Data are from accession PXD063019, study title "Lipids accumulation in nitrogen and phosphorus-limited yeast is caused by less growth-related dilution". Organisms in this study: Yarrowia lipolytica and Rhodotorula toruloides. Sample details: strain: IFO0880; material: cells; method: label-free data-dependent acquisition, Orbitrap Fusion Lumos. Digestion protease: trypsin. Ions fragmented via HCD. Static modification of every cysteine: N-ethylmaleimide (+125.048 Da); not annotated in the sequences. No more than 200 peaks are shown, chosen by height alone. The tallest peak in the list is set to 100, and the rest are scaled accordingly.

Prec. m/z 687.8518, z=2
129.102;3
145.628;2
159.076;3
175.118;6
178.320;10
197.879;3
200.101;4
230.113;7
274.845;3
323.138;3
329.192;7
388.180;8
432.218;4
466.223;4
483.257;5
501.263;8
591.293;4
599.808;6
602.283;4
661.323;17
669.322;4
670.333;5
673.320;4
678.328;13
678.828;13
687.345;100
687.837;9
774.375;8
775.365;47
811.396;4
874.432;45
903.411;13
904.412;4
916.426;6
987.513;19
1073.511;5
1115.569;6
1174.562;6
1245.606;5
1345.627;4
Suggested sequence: ASTQLVNGTAQER - 0.99
Precursor neutral mass: 1373.689 Da | Order not shown by the fragments: A1-S2, G8-A10, Q11-E12
Ions assigned: 159.076 = b2+ | 175.118 = y1+ | 230.113 = internal TQ | 388.180 = b4+ | 432.218 = y3+ | 483.257 = b5-H2O+ | 501.263 = b5+ | 599.808 = y11-H2O++ | 661.323 = y6+ | 775.365 = y7+ | 874.432 = y8+ | 987.513 = y9+ | 1115.569 = y10+
Likely interfering peptide: QATGIETASGEPGR, charge 2, m/z 687.34; its peaks: 200.101 = b2+ | 329.192 = y3+ | 602.283 = y6+ | 673.320 = y7+ | 903.411 = y9+ | 916.426 = b10+ | 1073.511 = y11+ | 1174.562 = y12+ | 1245.606 = y13+